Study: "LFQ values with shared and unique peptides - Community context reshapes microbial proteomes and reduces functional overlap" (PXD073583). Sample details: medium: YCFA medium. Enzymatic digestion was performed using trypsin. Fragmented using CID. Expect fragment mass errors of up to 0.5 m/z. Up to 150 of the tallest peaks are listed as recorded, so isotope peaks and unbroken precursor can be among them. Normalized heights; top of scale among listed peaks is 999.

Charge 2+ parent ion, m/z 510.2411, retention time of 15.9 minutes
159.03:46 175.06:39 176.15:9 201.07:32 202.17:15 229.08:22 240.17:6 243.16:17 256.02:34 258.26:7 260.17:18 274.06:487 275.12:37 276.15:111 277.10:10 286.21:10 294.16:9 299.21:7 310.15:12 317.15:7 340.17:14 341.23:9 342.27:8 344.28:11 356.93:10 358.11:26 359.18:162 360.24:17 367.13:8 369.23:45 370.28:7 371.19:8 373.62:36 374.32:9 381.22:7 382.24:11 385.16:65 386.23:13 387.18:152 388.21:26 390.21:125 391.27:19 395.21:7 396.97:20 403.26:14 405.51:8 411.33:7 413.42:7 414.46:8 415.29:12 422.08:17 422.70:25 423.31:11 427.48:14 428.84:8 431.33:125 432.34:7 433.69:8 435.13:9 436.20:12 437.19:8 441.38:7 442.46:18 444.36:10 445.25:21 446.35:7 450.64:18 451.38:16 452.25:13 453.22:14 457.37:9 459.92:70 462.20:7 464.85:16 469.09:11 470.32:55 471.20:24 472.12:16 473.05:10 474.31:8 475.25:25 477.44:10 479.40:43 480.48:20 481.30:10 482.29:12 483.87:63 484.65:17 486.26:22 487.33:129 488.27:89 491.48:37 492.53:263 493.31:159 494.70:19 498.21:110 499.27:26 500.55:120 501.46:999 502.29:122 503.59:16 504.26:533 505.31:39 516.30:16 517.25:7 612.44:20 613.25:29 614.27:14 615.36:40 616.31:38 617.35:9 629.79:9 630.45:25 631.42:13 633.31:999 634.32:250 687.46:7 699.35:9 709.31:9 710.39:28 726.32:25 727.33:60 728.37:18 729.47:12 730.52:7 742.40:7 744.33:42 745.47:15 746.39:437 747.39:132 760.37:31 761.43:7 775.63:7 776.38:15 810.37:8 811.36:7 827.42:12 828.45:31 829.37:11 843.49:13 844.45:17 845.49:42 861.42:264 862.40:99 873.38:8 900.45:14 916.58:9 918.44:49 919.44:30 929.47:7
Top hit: TGDLENNTR
Match probability: 0.99
Formula: C39H66N14O18 | Calculated monoisotopic mass: 1018.4680 Da | Mass error: -0.3 ppm | Matched intensity: 68% | Source protein: Transcriptional attenuator, LytR family (SAMN02745229_02852, A0A1M6A095) | Taxon: Butyrivibrio fibrisolvens | Neutral mass: 1018.468 Da
Annotation: 159.03 = b2, 175.06 = y1, 256.02 = b3-H2O, 274.06 = b3, 276.15 = y2, 359.18 = a4, 369.23 = b4-H2O, 370.28 = b4-H2O isotope, 387.18 = b4, 388.21 = b4 isotope, 390.21 = y3, 391.27 = y3 isotope, 431.33 = y7^2, 486.26 = y4-H2O, 498.21 = b5-H2O, 499.27 = b5-H2O isotope, 501.46 = precursor-H2O^2, 504.26 = y4, 505.31 = y4 isotope, 613.25 = b6-NH3, 614.27 = b6-NH3 isotope, 615.36 = y5-H2O, 633.31 = y5, 634.32 = y5 isotope, 726.32 = b7-H2O, 727.33 = b7-NH3, 744.33 = b7, 745.47 = b7 isotope, 746.39 = y6, 747.39 = y6 isotope, 845.49 = b8, 861.42 = y7, 862.40 = y7 isotope, 918.44 = y8, 919.44 = y8 isotope